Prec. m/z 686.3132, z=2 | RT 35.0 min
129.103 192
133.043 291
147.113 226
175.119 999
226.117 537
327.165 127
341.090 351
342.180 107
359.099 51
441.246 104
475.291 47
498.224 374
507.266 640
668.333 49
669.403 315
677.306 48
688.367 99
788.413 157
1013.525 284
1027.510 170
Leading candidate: (-17.03)-QSC(+57.02)PQTPDKAEK
Assignment confidence: probable
Formula: C56H90N16O22S
Precursor mass error: -1.3 ppm
Bond coverage: 4 of 11
Source protein: Aminopeptidase N (pepN, Q88LB8)
Position in protein: 473-484
Precursor neutral mass: 1370.612 Da
Annotated peaks: 129.103 is y1-18, 133.043 is Imm-C(cam), 147.113 is y1, 327.165 is int(PQT), 341.090 is b3-18, 359.099 is b3, 475.291 is y4, 507.266 is y9^2+, 677.306 is precursor-18^2+, 788.413 is y7, 1013.525 is y9

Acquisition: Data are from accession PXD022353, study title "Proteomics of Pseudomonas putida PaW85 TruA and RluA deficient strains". The specimen is from Pseudomonas putida KT2440. Experimental condition: strain: PaW85 (KT2440 isogenic); material: whole cells; genotype: rluA deletion; medium: M9 glucose + casamino acids; time: mid-log phase. The sample was digested using trypsin. The instrument used was LTQ Orbitrap XL.